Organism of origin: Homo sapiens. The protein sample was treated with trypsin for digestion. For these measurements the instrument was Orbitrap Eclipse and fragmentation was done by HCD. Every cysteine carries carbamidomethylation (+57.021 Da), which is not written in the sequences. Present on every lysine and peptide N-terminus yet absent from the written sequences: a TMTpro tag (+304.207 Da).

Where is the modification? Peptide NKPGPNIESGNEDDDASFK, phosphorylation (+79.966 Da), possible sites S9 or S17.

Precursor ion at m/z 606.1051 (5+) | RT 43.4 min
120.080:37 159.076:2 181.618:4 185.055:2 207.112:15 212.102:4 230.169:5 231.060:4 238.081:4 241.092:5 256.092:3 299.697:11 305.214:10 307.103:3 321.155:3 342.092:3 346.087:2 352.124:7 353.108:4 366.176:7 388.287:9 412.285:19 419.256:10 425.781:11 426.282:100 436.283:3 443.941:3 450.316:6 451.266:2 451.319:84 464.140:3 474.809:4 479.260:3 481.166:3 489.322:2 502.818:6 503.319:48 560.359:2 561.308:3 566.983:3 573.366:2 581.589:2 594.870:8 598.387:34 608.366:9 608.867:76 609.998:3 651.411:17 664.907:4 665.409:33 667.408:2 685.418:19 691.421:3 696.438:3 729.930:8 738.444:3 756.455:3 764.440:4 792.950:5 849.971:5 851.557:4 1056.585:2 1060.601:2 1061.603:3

S9 accounts for y3 at 685.418 and y4 at 756.455, which S17 cannot do. The modified residue is S9: NKPGPNIES[+79.9663]GNEDDDASFK.

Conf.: 99%
Peak identities:
120.080  immonium F
159.076  AS internal
212.102  PN internal
231.060  DD internal
299.697  y2(2+)
305.214  intact tag
346.087  DDD internal
366.176  PGPN internal
419.256  b1
426.282  b2(2+)
451.319  y1
474.809  b3(2+)
479.260  PGPNI internal
503.319  b4(2+)
598.387  y2
608.867  b6(2+)
665.409  b7(2+)
667.408  y3-18
685.418  y3
729.930  b8(2+)
738.444  y4-18
756.455  y4
764.440  b9-98(2+)
792.950  b10-98(2+)
849.971  b11-98(2+)
851.557  b2